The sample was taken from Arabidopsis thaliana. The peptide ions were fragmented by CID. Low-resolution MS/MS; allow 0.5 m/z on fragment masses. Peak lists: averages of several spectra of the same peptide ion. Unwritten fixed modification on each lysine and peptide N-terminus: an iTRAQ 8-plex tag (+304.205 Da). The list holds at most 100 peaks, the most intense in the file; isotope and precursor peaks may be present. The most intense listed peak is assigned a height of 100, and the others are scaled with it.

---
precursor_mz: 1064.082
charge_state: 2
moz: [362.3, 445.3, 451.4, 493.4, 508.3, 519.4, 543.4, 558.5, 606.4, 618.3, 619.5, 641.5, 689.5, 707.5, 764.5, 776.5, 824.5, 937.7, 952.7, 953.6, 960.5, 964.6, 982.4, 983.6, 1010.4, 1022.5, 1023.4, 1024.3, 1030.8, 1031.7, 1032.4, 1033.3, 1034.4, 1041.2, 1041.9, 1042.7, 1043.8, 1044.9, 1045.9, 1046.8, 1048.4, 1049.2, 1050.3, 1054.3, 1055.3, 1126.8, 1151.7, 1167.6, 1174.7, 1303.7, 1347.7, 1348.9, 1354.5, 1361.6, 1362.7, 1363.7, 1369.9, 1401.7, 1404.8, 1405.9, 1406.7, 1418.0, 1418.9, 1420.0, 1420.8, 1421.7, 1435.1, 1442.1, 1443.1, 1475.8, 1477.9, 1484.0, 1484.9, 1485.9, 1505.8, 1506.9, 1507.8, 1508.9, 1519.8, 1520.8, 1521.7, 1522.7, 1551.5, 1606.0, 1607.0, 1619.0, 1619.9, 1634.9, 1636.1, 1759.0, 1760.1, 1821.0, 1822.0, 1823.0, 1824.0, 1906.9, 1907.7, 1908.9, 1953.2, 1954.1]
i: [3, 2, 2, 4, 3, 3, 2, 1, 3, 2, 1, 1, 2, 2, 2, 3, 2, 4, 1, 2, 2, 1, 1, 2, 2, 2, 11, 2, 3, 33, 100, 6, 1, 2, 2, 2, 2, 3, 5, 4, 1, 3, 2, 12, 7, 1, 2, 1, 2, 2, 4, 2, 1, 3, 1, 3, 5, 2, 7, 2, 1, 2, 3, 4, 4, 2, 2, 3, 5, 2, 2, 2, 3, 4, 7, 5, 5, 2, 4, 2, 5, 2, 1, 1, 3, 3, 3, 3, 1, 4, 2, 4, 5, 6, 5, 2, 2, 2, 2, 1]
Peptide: GM[Oxidation]LTGPVTILNW[Oxidation]SFVR
P(correct): 0.55
Runners-up: GMLTGP[Oxidation]VTILNW[Oxidation]SFVR (0.40)
What each peak is (best match):
| m/z | ion |
|---|---|
| 508.3 | y_4 |
| 824.5 | y_6 +NW[Oxidation] |
| 1151.7 | y_9 +TIL |
| 1347.7 | y_11 +PV |
| 1404.8 | y_12 +G |
| 1505.8 | y_13 +T |
| 1619.0 | y_14 +L |
| 362.3 | b_1 +G |
| 1953.2 | b_15 |
| 1405.9 | y_12 13C |
| 1506.9 | y_13 13C |
| 1954.1 | b_15 13C |